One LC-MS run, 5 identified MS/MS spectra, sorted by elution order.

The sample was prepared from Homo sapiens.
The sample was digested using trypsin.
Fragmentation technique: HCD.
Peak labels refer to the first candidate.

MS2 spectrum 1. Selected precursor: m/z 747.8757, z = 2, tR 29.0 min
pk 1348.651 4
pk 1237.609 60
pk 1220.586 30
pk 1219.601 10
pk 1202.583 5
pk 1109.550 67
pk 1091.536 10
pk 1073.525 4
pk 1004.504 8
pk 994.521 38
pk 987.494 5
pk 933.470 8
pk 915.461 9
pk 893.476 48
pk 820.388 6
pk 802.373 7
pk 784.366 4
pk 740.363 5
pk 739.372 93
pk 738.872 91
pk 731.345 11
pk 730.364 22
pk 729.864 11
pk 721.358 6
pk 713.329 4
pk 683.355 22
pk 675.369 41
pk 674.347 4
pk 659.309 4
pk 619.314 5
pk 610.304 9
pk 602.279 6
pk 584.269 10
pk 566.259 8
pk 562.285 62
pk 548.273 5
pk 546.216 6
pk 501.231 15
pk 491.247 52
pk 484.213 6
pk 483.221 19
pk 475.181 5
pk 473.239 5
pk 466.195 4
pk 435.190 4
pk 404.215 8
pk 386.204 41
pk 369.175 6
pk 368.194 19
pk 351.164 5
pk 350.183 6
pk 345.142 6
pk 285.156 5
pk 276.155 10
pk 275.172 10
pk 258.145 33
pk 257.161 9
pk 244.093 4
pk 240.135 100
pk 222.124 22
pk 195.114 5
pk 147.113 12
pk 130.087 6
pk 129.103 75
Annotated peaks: y1 147.11; y2 275.17; y3 404.22; y4 491.25; y5 562.29; y6 675.37; y8 893.48; y9 994.52; y10 1109.55; y11 1237.61; y11++ 619.31; y12++ 683.36; b2 258.15; b3 386.20; b4 501.23; b5 602.28; b7 820.39; b8 933.47; b9 1004.50; b10 1091.54; b11 1220.59; b12 1348.65; y1-H2O 129.10; y1-NH3 130.09; y2-H2O 257.16; y4-H2O 473.24; y11-H2O 1219.60; y11-H2O++ 610.30; y12-H2O++ 674.35; b2-H2O 240.14; b3-H2O 368.19; b3-NH3 369.18; b4-H2O 483.22; b5-H2O 584.27; b7-H2O 802.37; b8-H2O 915.46; b10-H2O 1073.53; b11-H2O 1202.58; precursor-H2O++ 738.87; internal-QD 244.09; internal-QDT 345.14; internal-DTFA 435.19; precursor-H2O++ M+1 739.37
ID: EKQDTFALASQ(deam)QK
Chance of being right: 85%
Close rivals: EKQDTFALASQQ(deam)K (10%)

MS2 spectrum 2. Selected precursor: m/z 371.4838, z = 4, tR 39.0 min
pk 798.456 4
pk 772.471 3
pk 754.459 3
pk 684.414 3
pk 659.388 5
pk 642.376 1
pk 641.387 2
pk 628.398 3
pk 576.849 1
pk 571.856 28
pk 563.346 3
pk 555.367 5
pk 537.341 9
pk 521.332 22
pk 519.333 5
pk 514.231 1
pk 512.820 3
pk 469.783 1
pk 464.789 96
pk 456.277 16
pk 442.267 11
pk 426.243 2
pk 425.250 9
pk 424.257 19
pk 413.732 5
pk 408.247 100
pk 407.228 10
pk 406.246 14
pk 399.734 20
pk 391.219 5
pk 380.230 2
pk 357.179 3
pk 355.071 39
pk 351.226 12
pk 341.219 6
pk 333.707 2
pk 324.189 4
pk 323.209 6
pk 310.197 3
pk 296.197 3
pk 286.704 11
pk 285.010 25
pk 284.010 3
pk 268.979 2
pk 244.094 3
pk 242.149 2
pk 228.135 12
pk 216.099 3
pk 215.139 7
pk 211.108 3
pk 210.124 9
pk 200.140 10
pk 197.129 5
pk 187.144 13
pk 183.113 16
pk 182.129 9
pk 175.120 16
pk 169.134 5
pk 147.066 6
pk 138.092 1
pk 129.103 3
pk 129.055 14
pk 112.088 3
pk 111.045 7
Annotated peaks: y1 175.12; y4++ 286.70; y5++ 351.23; y6++ 408.25; y7++ 464.79; y7+++ 310.20; y8++ 521.33; y9++ 571.86; y10++ 628.40; b2 228.14; b3 341.22; b4 442.27; b10++ 576.85; y5-NH3 684.41; y6-NH3 798.46; y6-NH3++ 399.73; y7-NH3++ 456.28; y8-NH3++ 512.82; y9-NH3++ 563.35; b2-H2O 210.12; b2-NH3 211.11; b3-H2O 323.21; b3-NH3 324.19; b4-H2O 424.26; b5-H2O 537.34; a2 200.14; internal-IT-CO 187.14; internal-IT-H2O 197.13; internal-IT 215.14; internal-NE-CO 216.10; internal-NE 244.09; internal-LNE 357.18; imm R-NH3 112.09
ID: QVITLLNELKRR
Chance of being right: 99%

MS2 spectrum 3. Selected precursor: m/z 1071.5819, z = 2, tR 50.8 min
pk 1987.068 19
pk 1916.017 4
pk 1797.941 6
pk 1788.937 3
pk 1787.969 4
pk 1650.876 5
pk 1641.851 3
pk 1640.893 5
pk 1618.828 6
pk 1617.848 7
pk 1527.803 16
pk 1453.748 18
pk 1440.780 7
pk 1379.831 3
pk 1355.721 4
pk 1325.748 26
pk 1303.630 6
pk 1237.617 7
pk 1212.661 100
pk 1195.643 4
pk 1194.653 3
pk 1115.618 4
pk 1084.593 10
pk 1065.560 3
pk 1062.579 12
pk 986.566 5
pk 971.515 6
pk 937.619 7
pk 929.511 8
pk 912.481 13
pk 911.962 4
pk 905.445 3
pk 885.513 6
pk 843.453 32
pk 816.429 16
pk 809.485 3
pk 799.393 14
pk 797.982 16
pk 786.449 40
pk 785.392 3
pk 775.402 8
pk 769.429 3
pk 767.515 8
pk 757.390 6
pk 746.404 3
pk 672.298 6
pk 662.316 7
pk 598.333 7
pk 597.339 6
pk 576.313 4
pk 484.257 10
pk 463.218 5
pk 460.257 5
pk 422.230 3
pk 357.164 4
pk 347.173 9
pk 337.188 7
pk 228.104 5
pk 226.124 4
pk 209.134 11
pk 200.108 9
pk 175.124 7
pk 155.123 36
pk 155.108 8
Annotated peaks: y5 576.31; y7 786.45; y8 885.51; y9 986.57; y10 1115.62; y11 1212.66; y12 1325.75; y13 1440.78; y14 1527.80; y15 1640.89; y16 1787.97; y17 1916.02; y18 1987.07; b13 1453.75; y7-NH3 769.43; y11-H2O 1194.65; y11-NH3 1195.64; b3-H2O 337.19; b4-H2O 484.26; b5-H2O 597.34; b5-NH3 598.33; b7-H2O 799.39; b8-H2O 912.48; precursor-H2O++ 1062.58; internal-AQF 347.17; internal-AQFL 460.26; internal-FLSD 463.22
ID: (ac)-IAQFLSDIPETVPLSTVNR
Chance of being right: 99%

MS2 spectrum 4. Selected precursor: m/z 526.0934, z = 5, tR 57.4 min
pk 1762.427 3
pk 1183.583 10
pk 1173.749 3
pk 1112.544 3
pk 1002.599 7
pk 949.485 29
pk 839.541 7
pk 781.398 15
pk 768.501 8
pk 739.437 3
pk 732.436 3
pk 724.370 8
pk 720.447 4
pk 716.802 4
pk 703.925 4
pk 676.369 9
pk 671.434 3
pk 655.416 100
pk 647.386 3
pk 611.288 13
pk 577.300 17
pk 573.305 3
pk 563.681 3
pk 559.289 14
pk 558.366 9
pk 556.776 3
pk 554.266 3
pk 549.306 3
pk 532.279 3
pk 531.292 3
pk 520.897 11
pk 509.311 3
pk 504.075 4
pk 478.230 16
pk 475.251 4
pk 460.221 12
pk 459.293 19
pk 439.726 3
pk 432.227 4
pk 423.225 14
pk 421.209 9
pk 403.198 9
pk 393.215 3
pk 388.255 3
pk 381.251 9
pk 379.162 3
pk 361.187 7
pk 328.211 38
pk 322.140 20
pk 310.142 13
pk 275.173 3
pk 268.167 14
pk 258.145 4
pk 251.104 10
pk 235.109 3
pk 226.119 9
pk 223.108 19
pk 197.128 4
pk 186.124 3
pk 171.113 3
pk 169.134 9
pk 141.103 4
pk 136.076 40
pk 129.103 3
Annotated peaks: y2 275.17; y3 388.26; y4 459.29; y5 558.37; y6 655.42; y6++ 328.21; y7 768.50; y8 839.54; y9 1002.60; b2 251.10; b3 322.14; b4 421.21; b6 577.30; b7 676.37; y1-H2O 129.10; y2-NH3 258.15; b4-H2O 403.20; b6-H2O 559.29; a2 223.11; a4 393.22; a6 549.31; internal-VP-CO 169.13; internal-AV 171.11; internal-VP 197.13; internal-GPA 226.12; internal-YA 235.11; internal-IGP 268.17; internal-PPD 310.14; internal-AIPV 381.25; internal-PPDI 423.23; internal-PVALQ 509.31; internal-PPDIM 554.27; internal-PPDIMG 611.29; imm Y 136.08
ID: SYAVVGVPPDIMGIGPAYAIPVALQK
Chance of being right: 95%

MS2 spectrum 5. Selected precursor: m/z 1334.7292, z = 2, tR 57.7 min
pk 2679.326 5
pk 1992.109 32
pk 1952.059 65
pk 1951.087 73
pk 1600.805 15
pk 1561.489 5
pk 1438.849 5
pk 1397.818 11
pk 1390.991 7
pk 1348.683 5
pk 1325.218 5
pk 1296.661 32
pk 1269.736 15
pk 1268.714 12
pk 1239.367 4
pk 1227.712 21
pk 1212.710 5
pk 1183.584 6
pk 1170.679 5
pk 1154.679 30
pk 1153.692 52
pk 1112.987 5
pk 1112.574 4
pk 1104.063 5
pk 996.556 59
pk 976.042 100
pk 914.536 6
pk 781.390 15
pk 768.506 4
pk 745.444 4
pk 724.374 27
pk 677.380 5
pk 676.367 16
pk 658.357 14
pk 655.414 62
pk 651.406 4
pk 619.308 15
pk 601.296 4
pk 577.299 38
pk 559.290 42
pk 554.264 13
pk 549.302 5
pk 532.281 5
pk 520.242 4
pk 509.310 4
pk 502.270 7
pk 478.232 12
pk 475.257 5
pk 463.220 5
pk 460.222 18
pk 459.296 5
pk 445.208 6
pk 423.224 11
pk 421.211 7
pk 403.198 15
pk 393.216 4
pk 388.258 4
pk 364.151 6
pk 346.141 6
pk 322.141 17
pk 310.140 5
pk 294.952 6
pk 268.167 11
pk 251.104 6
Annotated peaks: y3 388.26; y4 459.30; y6 655.41; y7 768.51; y11 1170.68; y12 1227.71; y14 1397.82; y19 1951.09; y19++ 976.04; b3 364.15; b4 463.22; b6 619.31; b3-H2O 346.14; b4-H2O 445.21; b6-H2O 601.30; internal-IGP 268.17; internal-PPD 310.14; internal-PAYA 403.20; internal-PPDI 423.22; internal-PVALQ 509.31; internal-PPDIM 554.26
ID: (ac)-SYAVVGVPPDIMGIGPAYAIPVALQK
Chance of being right: 90%